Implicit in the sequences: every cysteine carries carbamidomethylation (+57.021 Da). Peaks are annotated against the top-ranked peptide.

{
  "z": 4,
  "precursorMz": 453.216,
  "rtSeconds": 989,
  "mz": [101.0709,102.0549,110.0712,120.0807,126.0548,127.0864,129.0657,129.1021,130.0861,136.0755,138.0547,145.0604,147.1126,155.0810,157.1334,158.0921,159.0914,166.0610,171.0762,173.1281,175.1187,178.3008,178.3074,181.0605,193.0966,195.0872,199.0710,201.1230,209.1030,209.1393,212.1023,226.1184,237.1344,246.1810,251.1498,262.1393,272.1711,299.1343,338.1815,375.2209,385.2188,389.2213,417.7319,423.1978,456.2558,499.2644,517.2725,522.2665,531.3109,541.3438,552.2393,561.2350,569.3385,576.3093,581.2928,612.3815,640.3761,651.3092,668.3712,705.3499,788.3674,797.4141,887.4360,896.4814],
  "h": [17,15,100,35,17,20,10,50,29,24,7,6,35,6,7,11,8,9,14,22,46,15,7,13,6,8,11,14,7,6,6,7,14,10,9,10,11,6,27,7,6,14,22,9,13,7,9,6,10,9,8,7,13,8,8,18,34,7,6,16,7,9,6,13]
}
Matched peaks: y1 +K at 147.1126, y2 +V at 246.1810, y3^2+ +V at 173.1281, y5 +GE at 531.3109, y6 +H at 668.3712, y7 +E at 797.4141, y8 +V at 896.4814, y9^2+ +H at 517.2725, y1-18 at 129.1021, y1-17 at 130.0861, b2-18 at 199.0710, a1 at 102.0549, ADVH internal at 423.1978, H immonium at 110.0712
Shortlist:
  ESGAM[Oxidation]ADVHVEHGEVVK, 0.99
Elemental formula: C75H120N22O28S; Theoretical neutral mass: 1808.8363 Da; Bond coverage: 8 of 16; Protein match: Persulfide dioxygenase ETHE1, mitochondrial (O3P69_005751, A0AAW0UA82); Residues: 152-168; Measured neutral mass: 1808.835 Da

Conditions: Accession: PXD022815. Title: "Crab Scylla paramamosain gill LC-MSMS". Sample: Scylla paramamosain. Proteins were cut into peptides with trypsin. Fragmentation: HCD; instrument: Orbitrap Fusion Lumos.